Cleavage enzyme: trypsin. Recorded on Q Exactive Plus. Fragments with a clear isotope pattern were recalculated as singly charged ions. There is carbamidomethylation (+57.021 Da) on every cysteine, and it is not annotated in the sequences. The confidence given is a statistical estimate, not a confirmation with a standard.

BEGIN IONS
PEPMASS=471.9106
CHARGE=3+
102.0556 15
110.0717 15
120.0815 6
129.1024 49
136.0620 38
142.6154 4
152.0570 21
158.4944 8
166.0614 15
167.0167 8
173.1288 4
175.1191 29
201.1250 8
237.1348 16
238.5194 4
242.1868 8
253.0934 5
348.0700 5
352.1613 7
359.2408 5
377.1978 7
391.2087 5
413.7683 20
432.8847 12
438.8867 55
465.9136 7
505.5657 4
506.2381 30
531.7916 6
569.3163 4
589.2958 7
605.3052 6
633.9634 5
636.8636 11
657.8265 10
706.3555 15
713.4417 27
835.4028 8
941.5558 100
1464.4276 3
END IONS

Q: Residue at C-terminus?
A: That is arginine (R).

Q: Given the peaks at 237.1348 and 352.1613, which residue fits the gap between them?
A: Gap of 115.0265 observed, consistent with residue mass 115.0269 for aspartate (D).

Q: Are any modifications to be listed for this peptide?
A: Nope.

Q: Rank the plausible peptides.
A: VHDVKETVEAMR, firm, 99%

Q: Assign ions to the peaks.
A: 102.0556: Imm-E | 110.0717: Imm-H | 175.1191: y1 | 237.1348: b2 | 352.1613: b3 | 377.1978: y3 | 438.8867: y11+++ | 465.9136: precursor-H2O+++ | 506.2381: y4 | 531.7916: y9++ | 589.2958: y10++ | 605.3052: y5 | 657.8265: y11++ | 706.3555: y6 | 835.4028: y7